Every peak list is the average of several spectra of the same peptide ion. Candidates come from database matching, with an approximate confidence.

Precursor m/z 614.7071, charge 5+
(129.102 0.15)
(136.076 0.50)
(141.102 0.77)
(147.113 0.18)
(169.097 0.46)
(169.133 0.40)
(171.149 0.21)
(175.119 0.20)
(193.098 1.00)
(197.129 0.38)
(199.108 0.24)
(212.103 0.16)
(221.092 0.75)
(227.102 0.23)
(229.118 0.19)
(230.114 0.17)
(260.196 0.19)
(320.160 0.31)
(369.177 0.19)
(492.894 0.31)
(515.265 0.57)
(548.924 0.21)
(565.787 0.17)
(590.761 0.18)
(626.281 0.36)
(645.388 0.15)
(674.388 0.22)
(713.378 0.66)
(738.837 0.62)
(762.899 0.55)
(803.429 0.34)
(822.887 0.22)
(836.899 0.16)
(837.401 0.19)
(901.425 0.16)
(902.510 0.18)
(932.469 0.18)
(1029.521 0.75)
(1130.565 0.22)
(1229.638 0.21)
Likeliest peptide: PAPEGATTHWYHAPQPVVTPEEEELRK
Estimated confidence: 0.90
Other candidates: none
Mods: none; Bonds covered: 9 of 26; Order taken from the database: P1-A2, P3-Q15, P16-V17, E23-R26
Fragment ions:
- y1-H2O, 129.102
- imm Y, 136.076
- a2, 141.102
- y1, 147.113
- b2, 169.097
- internal PV-CO, 169.133
- internal PV, 197.129
- internal TP, 199.108
- internal GAT-H2O, 212.103
- internal PE, 227.102
- internal GAT, 230.114
- y8^2, 515.265
- b15^3, 548.924
- y9^2, 565.787
- y5, 674.388
- y12^2, 713.378
- y6, 803.429
- b15^2, 822.887
- y7, 932.469
- y8, 1029.521
- y9, 1130.565
- y10, 1229.638

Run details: Source species: Escherichia coli. Fragmentation technique: HCD.